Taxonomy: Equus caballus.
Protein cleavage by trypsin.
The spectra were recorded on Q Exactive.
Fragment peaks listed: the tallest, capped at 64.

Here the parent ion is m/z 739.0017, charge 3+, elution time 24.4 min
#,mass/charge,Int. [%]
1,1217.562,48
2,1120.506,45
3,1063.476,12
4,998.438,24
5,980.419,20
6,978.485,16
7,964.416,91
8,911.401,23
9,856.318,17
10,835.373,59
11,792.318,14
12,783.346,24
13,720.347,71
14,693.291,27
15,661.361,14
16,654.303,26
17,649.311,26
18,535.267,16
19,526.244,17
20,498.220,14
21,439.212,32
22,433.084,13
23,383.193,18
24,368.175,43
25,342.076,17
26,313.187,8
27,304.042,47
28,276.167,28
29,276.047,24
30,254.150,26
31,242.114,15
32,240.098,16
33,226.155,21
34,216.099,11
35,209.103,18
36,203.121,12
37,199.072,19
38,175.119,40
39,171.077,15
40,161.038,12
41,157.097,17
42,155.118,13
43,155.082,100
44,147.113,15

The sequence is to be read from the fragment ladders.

With a charge of 3+, the precursor at m/z 739.0017 amounts to 2213.983 Da as a neutral molecule.

We read the y series from the C-terminus, starting from water plus a proton (19.018):
y1 175.119: +156.101 = R
y2 276.167: +101.048 = T
y4 535.267: +259.100 = a gap (could be C(+57.02) + V, or M + Q, in either order)
y5 649.311: +114.044 = N
y6 720.347: +71.036 = A
y7 835.373: +115.026 = D
y8 964.416: +129.043 = E
y9 1063.476: +99.060 = V
y10 1120.506: +57.030 = G
y11 1217.562: +97.056 = P
From the last y ion to the whole peptide (MH+): 997.43 = unidentified residues

b series | from N-terminus | start H+ (1.007):
b ion 368.175: +367.168 = unidentified residues
b ion 439.212: +71.037 = A
b ion 526.244: +87.032 = S
b ion 654.303: +128.059 = Q
b ion 783.346: +129.043 = E
b ion 911.401: +128.055 = Q
b ion 998.438: +87.037 = S

Result: [gap 367.168]ASQEQSPGVEDAN[gap 259.100]TR, incomplete where a mass is shown.

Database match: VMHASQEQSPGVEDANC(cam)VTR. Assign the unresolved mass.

VMH weighs 367.168, for the gap of 367.168.
C(cam)V weighs 259.099, for the gap of 259.100.
Calculated mass 2213.979 Da; observed 2213.983 Da.

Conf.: 0.99
Peak identities: 155.082 -> PG internal, 964.416 -> y8, 720.347 -> y6, 835.373 -> y7, 1217.562 -> y11, 1120.506 -> y10, 368.175 -> b3, 175.119 -> y1, 439.212 -> b4, 276.167 -> y2, 649.311 -> y5, 654.303 -> b6, 254.150 -> PGV internal, 998.438 -> b9, 783.346 -> b7, 911.401 -> b8, 980.419 -> b9-H2O, 383.193 -> PGVE internal, 209.103 -> HA internal, 157.097 -> GV internal, 526.244 -> b5, 535.267 -> y4, 242.114 -> SPG internal, 498.220 -> PGVED internal, 1063.476 -> y9, 203.121 -> a2, 216.099 -> SQ internal